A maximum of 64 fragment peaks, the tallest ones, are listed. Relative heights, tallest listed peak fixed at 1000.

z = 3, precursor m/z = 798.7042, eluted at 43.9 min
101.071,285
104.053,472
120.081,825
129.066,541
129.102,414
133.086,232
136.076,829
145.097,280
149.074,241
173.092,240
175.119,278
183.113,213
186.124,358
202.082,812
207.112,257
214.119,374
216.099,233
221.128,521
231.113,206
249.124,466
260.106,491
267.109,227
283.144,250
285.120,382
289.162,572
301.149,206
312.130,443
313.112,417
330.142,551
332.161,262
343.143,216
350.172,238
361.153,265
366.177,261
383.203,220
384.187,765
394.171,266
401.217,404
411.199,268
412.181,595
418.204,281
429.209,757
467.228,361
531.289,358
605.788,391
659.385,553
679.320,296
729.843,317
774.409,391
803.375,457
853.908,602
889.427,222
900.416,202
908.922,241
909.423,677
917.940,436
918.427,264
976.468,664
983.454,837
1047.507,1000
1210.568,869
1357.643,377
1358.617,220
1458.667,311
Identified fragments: a2 101.071; M immonium 104.053; F immonium 120.081; b2 129.066; Y immonium 136.076; y1 175.119; NV-CO internal 186.124; SN internal 202.082; NV internal 214.119; b3 216.099; TF-CO internal 221.128; TF-H2O internal 231.113; TF internal 249.124; MQ internal 260.106; y2 289.162; SNV internal 301.149; b4-H2O 312.130; b4-NH3 313.112; b4 330.142; TFT-H2O internal 332.161; MQT-H2O internal 343.143; TFT internal 350.172; MQT internal 361.153; a5 401.217; b5-H2O 411.199; b5-NH3 412.181; y3 418.204; b5 429.209; y4 531.289; y10^2 605.788; y5 659.385; y11^2 679.320; y12^2 729.843; y6 774.409; y13^2 803.375; y14^2 853.908; y7 889.427; y15-H2O^2 908.922; y15-NH3^2 909.423; y15^2 917.940; y8 976.468; y16^2 983.454; y9 1047.507; y10 1210.568; y11 1357.643; y12 1458.667
Rank 1: AGSNVMQTFTFYASDDKLENR
Match probability: 99%
Molecular formula: C103H156N28O36S; Intensity explained: 80%; Backbone bonds with an ion: 19 of 20; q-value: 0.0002; Protein: Betaine--homocysteine S-methyltransferase 1 (bhmt, A0A1S3LST5); Organism: Salmo salar; Neutral mass: 2393.091 Da; Order taken from the database: A1-G2

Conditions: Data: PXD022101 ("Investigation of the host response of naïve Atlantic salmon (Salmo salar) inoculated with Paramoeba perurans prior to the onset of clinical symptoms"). The sample material stems from Salmo salar. Serum diluted in Tris/SDS buffer, reduced with DTT, FASP clean-up, iodoacetamide alkylation, trypsin digestion, C18 StageTip desalting; 60 min C18 nanoLC gradient, Q Exactive data-dependent top-12 HCD, label-free. The sample: material: blood serum. The digesting enzyme was trypsin. The instrument was Q Exactive, and the fragmentation method was HCD.